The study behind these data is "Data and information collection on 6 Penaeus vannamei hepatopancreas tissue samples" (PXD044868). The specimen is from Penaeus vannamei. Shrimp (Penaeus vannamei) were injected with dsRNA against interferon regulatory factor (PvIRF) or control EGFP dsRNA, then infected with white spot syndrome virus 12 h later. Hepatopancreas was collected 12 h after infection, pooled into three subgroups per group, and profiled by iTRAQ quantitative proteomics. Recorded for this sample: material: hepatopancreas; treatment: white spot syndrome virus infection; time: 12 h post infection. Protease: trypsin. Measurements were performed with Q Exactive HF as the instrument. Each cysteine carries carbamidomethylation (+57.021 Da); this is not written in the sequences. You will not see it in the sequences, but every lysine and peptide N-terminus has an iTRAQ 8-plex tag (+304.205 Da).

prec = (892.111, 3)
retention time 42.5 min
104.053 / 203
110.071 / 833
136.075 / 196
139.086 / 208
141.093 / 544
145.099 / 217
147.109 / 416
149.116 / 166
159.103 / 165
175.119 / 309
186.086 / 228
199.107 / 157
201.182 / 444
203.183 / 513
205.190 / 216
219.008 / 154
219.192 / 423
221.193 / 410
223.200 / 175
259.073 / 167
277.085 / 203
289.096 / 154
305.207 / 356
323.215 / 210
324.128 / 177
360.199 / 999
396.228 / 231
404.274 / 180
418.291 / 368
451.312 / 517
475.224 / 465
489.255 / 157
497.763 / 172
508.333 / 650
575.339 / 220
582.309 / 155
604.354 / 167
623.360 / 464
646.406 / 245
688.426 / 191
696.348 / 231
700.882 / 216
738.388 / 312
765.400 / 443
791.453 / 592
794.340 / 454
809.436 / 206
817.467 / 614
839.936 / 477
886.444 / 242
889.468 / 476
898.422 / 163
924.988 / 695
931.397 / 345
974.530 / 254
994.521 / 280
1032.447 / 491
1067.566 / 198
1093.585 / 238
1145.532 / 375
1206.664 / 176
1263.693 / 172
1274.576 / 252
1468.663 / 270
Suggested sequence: NYGGIGQVIGHEITHGFDDQGR
Estimated probability: 0.99
Modifications: only the fixed ones; Chemical formula: C109[13C]7H176N35[15N]O37; Share of listed intensity explained: 37%; Cleavages seen: 15 of 21; Source protein: Endothelin-converting enzyme 1 (C7M84_021305, A0A3R7LPK0); Observed mass: 2673.311 Da; Termini: one end was not made by the enzyme; Order taken from the database: N1-Y2, G6-Q7, G16-D18, Q20-G21
Peak labels: y1 175.119; y3 360.199; y4 475.224; y7 794.340; y8 931.397; y9 1032.447; y10 1145.532; y11 1274.576; y13 1468.663; b2 582.309; b4 696.348; b5 809.436; b7 994.521; b8 1093.585; b9 1206.664; b10 1263.693; b11^2 700.882; b12^2 765.400; precursor-NH3^3 886.444; int(GHE) 324.128; imm H 110.071; imm Y 136.075